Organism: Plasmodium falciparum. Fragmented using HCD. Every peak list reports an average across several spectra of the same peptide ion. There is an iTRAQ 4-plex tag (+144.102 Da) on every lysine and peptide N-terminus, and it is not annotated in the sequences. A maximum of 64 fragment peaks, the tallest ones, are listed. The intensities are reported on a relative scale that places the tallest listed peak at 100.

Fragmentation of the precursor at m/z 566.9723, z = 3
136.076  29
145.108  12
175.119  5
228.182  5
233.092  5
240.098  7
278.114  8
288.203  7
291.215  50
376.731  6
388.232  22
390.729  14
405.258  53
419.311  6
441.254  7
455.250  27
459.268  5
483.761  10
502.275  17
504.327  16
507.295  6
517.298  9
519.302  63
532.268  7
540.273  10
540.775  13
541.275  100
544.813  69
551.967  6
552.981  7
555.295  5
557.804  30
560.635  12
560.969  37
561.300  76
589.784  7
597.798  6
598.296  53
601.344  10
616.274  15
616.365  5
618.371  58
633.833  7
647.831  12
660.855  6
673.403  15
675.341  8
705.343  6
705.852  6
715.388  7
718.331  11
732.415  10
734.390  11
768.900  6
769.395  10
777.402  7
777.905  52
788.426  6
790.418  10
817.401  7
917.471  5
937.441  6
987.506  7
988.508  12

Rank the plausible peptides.
  SFKEEGDNVNK - 99%

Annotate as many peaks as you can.
291.215 -> y1, 405.258 -> y2, 504.327 -> y3, 618.371 -> y4, 790.418 -> y6, 660.855 -> y9(2+), 734.390 -> y10(2+), 390.729 -> b4(2+), 455.250 -> b5(2+), 483.761 -> b6(2+), 541.275 -> b7(2+), 598.296 -> b8(2+), 647.831 -> b9(2+), 388.232 -> y2-NH3, 601.344 -> y4-NH3, 715.388 -> y5-H2O, 532.268 -> b7-H2O(2+), 589.784 -> b8-NH3(2+), 560.969 -> precursor-H2O(3+), 561.300 -> precursor-NH3(3+), 145.108 -> cleaved tag

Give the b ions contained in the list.
b4, b5, b6, b7, b8 and b9.

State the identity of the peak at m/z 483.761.
The ion observed at m/z 483.761 is b6(2+). It represents the first 6 residues (SFKEEG), charge 2+.

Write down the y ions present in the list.
y1, y2, y3, y4, y6, y9 and y10.